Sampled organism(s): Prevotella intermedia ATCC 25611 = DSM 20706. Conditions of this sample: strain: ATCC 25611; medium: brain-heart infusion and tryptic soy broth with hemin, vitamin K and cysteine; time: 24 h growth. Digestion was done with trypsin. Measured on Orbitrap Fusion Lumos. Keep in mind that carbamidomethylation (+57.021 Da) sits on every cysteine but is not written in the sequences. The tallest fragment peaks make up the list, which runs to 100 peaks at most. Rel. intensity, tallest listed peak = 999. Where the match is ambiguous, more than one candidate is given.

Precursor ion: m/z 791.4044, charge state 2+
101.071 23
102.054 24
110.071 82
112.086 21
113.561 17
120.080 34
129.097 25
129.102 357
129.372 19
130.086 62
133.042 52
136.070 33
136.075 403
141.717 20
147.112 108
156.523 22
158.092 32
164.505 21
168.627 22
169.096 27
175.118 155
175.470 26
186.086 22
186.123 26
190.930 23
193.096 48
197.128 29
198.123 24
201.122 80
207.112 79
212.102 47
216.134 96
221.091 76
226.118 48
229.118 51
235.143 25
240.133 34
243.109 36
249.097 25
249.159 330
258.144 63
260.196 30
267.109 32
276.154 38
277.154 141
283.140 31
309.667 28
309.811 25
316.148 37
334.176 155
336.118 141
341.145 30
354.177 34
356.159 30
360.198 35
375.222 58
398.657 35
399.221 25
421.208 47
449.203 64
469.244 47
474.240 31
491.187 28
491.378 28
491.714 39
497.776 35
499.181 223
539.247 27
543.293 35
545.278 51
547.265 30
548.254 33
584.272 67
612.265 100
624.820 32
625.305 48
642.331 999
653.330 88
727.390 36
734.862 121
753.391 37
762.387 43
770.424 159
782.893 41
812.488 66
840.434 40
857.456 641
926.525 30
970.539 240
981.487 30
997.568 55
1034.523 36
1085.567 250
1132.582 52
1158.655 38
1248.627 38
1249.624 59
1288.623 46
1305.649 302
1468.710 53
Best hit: IYGYDISKPANNAR [99%]
Formula: C70H108N20O22
Error: -0.3 ppm
Share of listed intensity explained: 69%
Bond coverage: 12 of 13
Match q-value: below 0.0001
From protein: Formate acetyltransferase (pflB, A0A2G8I7X0)
Residues: 232-245
Protein's organism: Prevotella intermedia
Measured neutral mass: 1580.794 Da
Order not fixed by the main ion series: N12-A13
Peak identities:
  175.118 y1
  360.198 y3
  474.240 y4
  545.278 y5
  642.331 y6
  770.424 y7
  857.456 y8
  970.539 y9
  1085.567 y10
  1248.627 y11
  624.820 y11++
  1305.649 y12
  653.330 y12++
  1468.710 y13
  734.862 y13++
  277.154 b2
  334.176 b3
  612.265 b5
  158.092 y1-NH3
  625.305 y6-NH3
  753.391 y7-NH3
  840.434 y8-NH3
  1288.623 y12-NH3
  249.159 a2
  584.272 a5
  782.893 parent-NH3++
  169.096 int(PA)
  186.086 int(AN)
  193.096 int(YG-CO)
  198.123 int(SK-H2O)
  201.122 int(IS)
  216.134 int(SK)
  221.091 int(YG)
  229.118 int(DI)
  283.140 int(PAN)
  316.148 int(DIS)
  336.118 int(GYD)
  449.203 int(GYDI)
  499.181 int(YGYD)
  112.086 imm. R-NH3
  136.075 imm. Y